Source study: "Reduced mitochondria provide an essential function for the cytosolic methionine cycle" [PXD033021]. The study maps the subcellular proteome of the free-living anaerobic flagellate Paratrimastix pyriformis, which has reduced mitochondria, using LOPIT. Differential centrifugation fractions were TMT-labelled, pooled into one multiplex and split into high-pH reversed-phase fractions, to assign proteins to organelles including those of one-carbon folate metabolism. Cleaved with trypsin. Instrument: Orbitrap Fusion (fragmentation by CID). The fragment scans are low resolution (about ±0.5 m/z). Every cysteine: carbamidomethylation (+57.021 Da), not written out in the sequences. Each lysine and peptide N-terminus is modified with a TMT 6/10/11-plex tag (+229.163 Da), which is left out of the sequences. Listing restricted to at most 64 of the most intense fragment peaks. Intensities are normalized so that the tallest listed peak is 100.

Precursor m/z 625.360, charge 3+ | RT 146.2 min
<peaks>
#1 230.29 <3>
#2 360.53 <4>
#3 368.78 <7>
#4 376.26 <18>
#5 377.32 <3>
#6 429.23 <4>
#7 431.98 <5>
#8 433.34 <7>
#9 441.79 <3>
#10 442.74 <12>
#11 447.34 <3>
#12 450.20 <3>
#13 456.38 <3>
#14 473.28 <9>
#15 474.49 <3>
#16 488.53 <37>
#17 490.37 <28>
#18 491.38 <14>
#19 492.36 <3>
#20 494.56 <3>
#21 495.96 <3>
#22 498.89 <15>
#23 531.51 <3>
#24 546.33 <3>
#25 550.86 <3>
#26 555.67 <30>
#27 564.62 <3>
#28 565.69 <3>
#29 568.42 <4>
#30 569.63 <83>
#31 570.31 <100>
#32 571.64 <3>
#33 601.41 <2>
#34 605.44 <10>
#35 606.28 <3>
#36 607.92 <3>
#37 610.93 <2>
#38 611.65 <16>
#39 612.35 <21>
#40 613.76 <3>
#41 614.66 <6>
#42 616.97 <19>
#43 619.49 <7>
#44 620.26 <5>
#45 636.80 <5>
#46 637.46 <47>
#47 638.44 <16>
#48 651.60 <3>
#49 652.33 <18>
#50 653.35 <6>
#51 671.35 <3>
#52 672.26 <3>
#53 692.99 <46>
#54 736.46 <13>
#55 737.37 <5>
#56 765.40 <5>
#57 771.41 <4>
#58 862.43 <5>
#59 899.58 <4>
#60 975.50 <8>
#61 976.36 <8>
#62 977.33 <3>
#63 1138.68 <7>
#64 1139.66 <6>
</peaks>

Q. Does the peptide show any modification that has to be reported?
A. The answer is no.

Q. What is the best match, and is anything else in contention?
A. {"VYLPCLYVFNK": "99%"}

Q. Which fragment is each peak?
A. y1 at 376.26; y2 at 490.37; y3 at 637.46; y4 at 736.46; y4^2 at 368.78; y5 at 899.58; b3 at 605.44; b5 at 862.43; b5^2 at 431.98; b6 at 975.50; b6^2 at 488.53; b7 at 1138.68; b7^2 at 569.63; b9^2 at 692.99; y2-NH3 at 473.28; y1 M+1 at 377.32; b3 M+1 at 606.28; y3 M+1 at 638.44; y4 M+1 at 737.37; b7 M+1 at 1139.66